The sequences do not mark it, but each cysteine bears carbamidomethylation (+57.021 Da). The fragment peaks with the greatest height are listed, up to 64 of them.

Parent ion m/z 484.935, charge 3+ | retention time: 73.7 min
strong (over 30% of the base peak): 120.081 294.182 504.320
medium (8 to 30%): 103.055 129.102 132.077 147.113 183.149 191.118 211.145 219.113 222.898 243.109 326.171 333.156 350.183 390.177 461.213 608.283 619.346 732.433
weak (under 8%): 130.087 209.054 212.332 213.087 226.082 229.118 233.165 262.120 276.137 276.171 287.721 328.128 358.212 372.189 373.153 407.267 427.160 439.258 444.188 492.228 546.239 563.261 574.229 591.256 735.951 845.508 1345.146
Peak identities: immonium F (120.081), y1-H2O (129.102), y1-NH3 (130.087), y1 (147.113), PI-CO internal (183.149), a2 (191.118), PI internal (211.145), DP internal (213.087), b2 (219.113), LD internal (229.118), NQ internal (243.109), FN internal (262.120), QF internal (276.137), y2-H2O (276.171), y2 (294.182), LDP internal (326.171), b3 (333.156), PIF internal (358.212), FNQ internal (390.177), y3 (407.267), ILDP internal (439.258), b4-NH3 (444.188), b4 (461.213), y4 (504.320), b5-NH3 (591.256), b5 (608.283), y5 (619.346), y6 (732.433), y7 (845.508)
Proposed sequence: AFNQFILDPIFK, 0.99
Molecular formula: C72H105N15O17
Calculated monoisotopic mass: 1451.7813 Da
Intensity explained: 85%
Backbone bonds with an ion: 10 of 11
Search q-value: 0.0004
Protein match: Elongation factor 2 (SMACR_00852, A0A8S9A7J5)
Location: 273-284
Observed mass: 1451.783 Da

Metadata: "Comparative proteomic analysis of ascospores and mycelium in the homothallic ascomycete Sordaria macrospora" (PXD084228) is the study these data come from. Organism: Sordaria macrospora. Recorded for this sample: genotype: wild type; medium: SWG medium. Cleaved with trypsin. Instrument = Q Exactive HF; fragmentation = HCD.